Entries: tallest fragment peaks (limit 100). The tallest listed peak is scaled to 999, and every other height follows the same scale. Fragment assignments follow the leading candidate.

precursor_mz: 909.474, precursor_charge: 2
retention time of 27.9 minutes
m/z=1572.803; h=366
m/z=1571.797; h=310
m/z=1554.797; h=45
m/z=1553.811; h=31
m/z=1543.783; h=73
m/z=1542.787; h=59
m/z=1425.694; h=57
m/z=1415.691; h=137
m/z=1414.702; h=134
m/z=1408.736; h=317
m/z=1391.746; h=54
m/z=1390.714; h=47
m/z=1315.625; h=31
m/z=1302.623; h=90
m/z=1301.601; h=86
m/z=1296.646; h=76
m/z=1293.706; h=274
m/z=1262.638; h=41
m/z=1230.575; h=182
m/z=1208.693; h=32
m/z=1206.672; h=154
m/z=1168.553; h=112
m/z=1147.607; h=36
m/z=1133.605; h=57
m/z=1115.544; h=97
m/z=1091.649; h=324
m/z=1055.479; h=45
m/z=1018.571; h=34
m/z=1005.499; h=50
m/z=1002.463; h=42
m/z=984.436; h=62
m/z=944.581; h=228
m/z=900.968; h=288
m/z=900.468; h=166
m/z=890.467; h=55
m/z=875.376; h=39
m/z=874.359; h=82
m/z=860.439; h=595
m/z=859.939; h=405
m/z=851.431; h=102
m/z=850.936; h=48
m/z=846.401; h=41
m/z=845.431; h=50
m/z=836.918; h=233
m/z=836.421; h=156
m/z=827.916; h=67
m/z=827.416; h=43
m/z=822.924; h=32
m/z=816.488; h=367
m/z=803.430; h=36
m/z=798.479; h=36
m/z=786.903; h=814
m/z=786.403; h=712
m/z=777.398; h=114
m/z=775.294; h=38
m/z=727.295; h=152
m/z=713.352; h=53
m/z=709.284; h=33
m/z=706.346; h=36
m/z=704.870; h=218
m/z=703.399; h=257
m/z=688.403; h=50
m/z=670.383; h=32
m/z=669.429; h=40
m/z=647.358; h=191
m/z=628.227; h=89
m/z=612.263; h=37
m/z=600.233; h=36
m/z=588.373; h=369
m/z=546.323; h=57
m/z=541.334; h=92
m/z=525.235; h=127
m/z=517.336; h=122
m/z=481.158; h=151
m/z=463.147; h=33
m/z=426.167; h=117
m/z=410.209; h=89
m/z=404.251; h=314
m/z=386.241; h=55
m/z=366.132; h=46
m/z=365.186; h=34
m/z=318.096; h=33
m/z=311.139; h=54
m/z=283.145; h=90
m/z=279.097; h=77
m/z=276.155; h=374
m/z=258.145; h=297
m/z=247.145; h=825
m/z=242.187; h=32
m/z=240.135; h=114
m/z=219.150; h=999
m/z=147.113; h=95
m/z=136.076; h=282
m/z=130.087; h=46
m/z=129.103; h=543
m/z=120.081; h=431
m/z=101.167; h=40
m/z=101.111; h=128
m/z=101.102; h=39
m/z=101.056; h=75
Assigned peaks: y(1) (147.11) | y(2) (276.16) | y(3) (404.25) | y(4) (517.34) | y(5) (588.37) | y(6) (703.40) | y(7) (816.49) | y(8) (944.58) | y(9) (1091.65) | y(9)(2+) (546.32) | y(10) (1206.67) | y(11) (1293.71) | y(11)(2+) (647.36) | y(12) (1408.74) | y(12)(2+) (704.87) | y(13) (1571.80) | y(13)(2+) (786.40) | y(14)(2+) (859.94) | b(2) (247.15) | b(3) (410.21) | b(4) (525.24) | b(5) (612.26) | b(6) (727.30) | b(7) (874.36) | b(8) (1002.46) | b(9) (1115.54) | b(10) (1230.58) | b(11) (1301.60) | b(12) (1414.70) | b(13) (1542.79) | b(14)(2+) (836.42) | y(1)-H2O (129.10) | y(1)-NH3 (130.09) | y(2)-H2O (258.15) | y(3)-H2O (386.24) | y(7)-H2O (798.48) | y(12)-H2O (1390.71) | y(13)-H2O(2+) (777.40) | y(14)-H2O(2+) (850.94) | y(14)-NH3(2+) (851.43) | b(6)-H2O (709.28) | b(14)-H2O(2+) (827.42) | a(2) (219.15) | parent-H2O(2+) (900.47) | KL internal (242.19) | YD internal (279.10) | FY-CO internal (283.15) | FY internal (311.14) | DSD internal (318.10) | YDS internal (366.13) | FYD internal (426.17) | YDSD internal (481.16) | F immonium (120.08) | Y immonium (136.08) | y(13)(2+)+i (786.90) | b(14)-H2O(2+)+i (827.92) | b(14)(2+)+i (836.92) | y(14)(2+)+i (860.44) | parent-H2O(2+)+i (900.97) | b(13)+i (1543.78) | y(13)+i (1572.80)
Candidate: VFYDSDFKLDALKEK
Reliability: 99%
Modifications: none | Chemical formula: C85H128N18O26 | Theoretical neutral mass: 1816.9247 Da | From protein: Ketol-acid reductoisomerase (NADP(+)) (ilvC, Q6LZH4) | Residues: 3-17 | Precursor neutral mass: 1816.933 Da | Stretches of unproven order: none

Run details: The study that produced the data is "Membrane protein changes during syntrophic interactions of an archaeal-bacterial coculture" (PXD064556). Species in the dataset: Nitratidesulfovibrio vulgaris str. Hildenborough and Methanococcus maripaludis S2. Recorded for this sample: treatment: monoculture; material: whole cells; medium: CCMA medium, anaerobic, 37 °C; time: stationary phase. The digestion used trypsin. Fragmentation by HCD; spectra measured on Orbitrap Exploris 480.